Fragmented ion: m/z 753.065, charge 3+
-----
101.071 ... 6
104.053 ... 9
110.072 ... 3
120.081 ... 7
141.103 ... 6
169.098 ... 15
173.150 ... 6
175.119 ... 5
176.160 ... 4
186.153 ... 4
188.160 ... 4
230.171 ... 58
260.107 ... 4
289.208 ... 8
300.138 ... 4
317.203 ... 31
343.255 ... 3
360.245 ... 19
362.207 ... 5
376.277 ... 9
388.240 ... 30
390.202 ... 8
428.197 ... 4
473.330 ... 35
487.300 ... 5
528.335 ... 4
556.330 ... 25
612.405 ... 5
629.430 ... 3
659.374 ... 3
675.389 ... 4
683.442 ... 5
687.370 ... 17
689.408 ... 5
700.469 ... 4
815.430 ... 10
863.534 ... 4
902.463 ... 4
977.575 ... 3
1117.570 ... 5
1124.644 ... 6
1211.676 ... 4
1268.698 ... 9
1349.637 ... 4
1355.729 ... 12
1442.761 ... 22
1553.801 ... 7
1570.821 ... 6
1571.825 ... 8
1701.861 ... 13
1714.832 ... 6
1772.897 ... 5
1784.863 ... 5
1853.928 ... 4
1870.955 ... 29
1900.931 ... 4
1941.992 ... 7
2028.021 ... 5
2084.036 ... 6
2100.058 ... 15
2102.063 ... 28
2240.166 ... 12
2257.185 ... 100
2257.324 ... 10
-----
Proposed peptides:
1) (tmt)-SAPAMQSSGSFNYARPK(tmt) (99%)
Elemental formula: C93[13C]8H159N25[15N]2O29S; Theoretical neutral mass: 2256.1727 Da; Explained intensity: 74%; Bonds covered: 16 of 16; Protein's organism: Homo sapiens; Neutral mass: 2256.173 Da
Interpreted peaks:
-----
101.071 ... 6 = imm. Q
104.053 ... 9 = imm. M
110.072 ... 3 = ?
120.081 ... 7 = imm. F
141.103 ... 6 = internal AP-CO
169.098 ... 15 = internal AP
173.150 ... 6 = ?
175.119 ... 5 = ?
176.160 ... 4 = ?
186.153 ... 4 = ?
188.160 ... 4 = ?
230.171 ... 58 = whole tag
260.107 ... 4 = internal MQ
289.208 ... 8 = a1
300.138 ... 4 = internal PAM
317.203 ... 31 = b1
343.255 ... 3 = ?
360.245 ... 19 = a2
362.207 ... 5 = ?
376.277 ... 9 = y1
388.240 ... 30 = b2
390.202 ... 8 = ?
428.197 ... 4 = internal PAMQ
473.330 ... 35 = y2
487.300 ... 5 = ?
528.335 ... 4 = a4
556.330 ... 25 = b4
612.405 ... 5 = y3-NH3
629.430 ... 3 = y3
659.374 ... 3 = a5
675.389 ... 4 = ?
683.442 ... 5 = y4-NH3
687.370 ... 17 = b5
689.408 ... 5 = ?
700.469 ... 4 = y4
815.430 ... 10 = b6
863.534 ... 4 = y5
902.463 ... 4 = b7
977.575 ... 3 = y6
1117.570 ... 5 = ?
1124.644 ... 6 = y7
1211.676 ... 4 = y8
1268.698 ... 9 = y9
1349.637 ... 4 = ?
1355.729 ... 12 = y10
1442.761 ... 22 = y11
1553.801 ... 7 = y12-NH3
1570.821 ... 6 = y12
1571.825 ... 8 = y12 isotope
1701.861 ... 13 = y13
1714.832 ... 6 = ?
1772.897 ... 5 = y14
1784.863 ... 5 = b15
1853.928 ... 4 = ?
1870.955 ... 29 = ?
1900.931 ... 4 = ?
1941.992 ... 7 = ?
2028.021 ... 5 = ?
2084.036 ... 6 = ?
2100.058 ... 15 = ?
2102.063 ... 28 = ?
2240.166 ... 12 = ?
2257.185 ... 100 = prec
2257.324 ... 10 = ?
-----

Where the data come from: Sample from Homo sapiens. The sample: strain: iPSC line with NKX2-1 GFP and SFTPC tdTomato reporters; material: iPSC-derived alveolar epithelial type 2 cells; genotype: doxycycline-inducible KRAS G12D in AAVS1; extract: whole proteome; tmt mix: doxycycline vs vehicle. For digestion, trypsin was used. The spectra were recorded on Q Exactive HF-X. The software merged each recognised isotope cluster into one peak at charge 1.